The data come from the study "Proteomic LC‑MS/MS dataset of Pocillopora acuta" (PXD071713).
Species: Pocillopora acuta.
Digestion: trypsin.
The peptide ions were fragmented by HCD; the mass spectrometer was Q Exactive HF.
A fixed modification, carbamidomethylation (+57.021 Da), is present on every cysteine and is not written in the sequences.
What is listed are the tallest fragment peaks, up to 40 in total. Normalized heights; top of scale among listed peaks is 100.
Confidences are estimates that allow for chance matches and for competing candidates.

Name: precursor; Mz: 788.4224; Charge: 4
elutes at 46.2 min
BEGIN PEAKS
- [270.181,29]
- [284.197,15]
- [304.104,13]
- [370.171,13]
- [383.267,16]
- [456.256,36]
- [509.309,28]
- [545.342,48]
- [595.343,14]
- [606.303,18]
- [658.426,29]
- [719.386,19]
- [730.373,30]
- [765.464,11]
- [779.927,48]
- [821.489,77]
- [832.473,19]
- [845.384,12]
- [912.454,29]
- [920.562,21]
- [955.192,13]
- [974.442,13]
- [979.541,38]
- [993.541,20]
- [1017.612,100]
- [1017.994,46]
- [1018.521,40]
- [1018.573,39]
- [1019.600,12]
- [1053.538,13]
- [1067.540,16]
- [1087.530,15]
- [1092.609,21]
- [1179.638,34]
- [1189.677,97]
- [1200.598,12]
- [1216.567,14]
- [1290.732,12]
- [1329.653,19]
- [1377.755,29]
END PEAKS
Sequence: GLVLLTEEELSKHDGSDPNVPVYLSILGR (good)
Theoretical neutral mass: 3149.6608 Da | Matched intensity: 36% | Observed mass: 3149.660 Da | Residues whose order the peaks leave open: G1-V3, L5-D17, P18-V20, S25-R29
Ion assignments:
ion	m/z
y5	545.34
y6	658.43
y7	821.49
y8	920.56
y9	1017.61
y9++	509.31
b3	270.18
b4	383.27
b17++	912.45
b20++	1067.54
int. ILG	284.20
Probable second peptide in the scan: QASTPIFLLATAGMR (2+), giving y6 606.30, y7 719.39, y8 832.47, y9 979.54, y11 1189.68, y12 1290.73, y13 1377.76